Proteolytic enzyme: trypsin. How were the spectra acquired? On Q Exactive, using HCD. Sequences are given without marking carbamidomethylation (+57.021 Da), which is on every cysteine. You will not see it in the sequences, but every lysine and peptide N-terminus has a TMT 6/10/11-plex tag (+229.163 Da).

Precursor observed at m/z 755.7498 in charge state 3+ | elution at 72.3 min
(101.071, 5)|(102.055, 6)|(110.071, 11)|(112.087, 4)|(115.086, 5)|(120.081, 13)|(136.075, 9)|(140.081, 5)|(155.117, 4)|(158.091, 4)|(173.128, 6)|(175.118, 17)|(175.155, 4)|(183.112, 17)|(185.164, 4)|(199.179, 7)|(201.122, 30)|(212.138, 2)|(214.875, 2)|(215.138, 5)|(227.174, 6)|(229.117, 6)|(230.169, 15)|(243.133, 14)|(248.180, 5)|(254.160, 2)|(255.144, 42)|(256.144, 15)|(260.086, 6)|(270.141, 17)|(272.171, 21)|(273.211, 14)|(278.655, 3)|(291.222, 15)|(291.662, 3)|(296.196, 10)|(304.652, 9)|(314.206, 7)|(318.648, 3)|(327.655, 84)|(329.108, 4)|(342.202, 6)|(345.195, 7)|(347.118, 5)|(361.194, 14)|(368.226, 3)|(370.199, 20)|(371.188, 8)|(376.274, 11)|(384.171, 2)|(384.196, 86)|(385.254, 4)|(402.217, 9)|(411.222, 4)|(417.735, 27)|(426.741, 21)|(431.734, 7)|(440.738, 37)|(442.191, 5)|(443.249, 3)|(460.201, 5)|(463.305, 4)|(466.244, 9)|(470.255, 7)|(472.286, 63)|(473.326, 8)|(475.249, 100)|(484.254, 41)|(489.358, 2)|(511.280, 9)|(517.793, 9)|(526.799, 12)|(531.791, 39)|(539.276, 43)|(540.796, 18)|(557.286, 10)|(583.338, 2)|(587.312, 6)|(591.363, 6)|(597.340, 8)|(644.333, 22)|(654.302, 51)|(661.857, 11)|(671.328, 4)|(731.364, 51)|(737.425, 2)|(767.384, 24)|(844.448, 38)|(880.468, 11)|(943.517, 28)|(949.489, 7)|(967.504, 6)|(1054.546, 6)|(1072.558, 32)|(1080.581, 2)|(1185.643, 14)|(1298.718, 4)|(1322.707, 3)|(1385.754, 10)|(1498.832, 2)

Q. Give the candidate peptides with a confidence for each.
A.
1. DGHN[+0.9840]LISLLEVLSGDSLPR, confident

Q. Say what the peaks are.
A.
102.055	E immonium
110.071	H immonium
112.087	R-NH3 immonium
158.091	y1-NH3
173.128	int IS-CO
175.118	y1
183.112	int IS-H2O
199.179	int LI-CO
201.122	int IS
215.138	int LE-CO
227.174	int LI
229.117	int N[+0.9840]L
230.169	whole tag
243.133	int LE
254.160	y2-H2O
255.144	y2-NH3
260.086	int SGD
270.141	b3++
272.171	y2
296.196	int LIS-H2O
314.206	int LIS
318.648	b4-H2O++
327.655	b4++
342.202	int N[+0.9840]LI
345.195	b1
347.118	int SGDS
368.226	y3-NH3
384.196	b5++
385.254	y3
402.217	b2
431.734	b6-H2O++
440.738	b6++
443.249	int SLLE
472.286	y4
475.249	b7-H2O++
484.254	b7++
511.280	a3
531.791	b8-H2O++
539.276	b3
540.796	b8++
587.312	y5
597.340	b9++
644.333	y6
654.302	b4
661.857	b10++
731.364	y7
767.384	b5
844.448	y8
880.468	b6
943.517	y9
949.489	b7-H2O
967.504	b7
1054.546	y10-H2O
1072.558	y10
1080.581	b8
1185.643	y11
1298.718	y12
1322.707	b10
1385.754	y13
1498.832	y14

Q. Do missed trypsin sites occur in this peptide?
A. Count: 0.

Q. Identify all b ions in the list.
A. b1, b2, b3, b4, b5, b6, b7, b8, b9 and b10.

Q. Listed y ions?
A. y1, y2, y3, y4, y5, y6, y7, y8, y9, y10, y11, y12, y13 and y14.

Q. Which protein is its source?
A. Plectin (PLEC, Q15149), residues 209 to 227.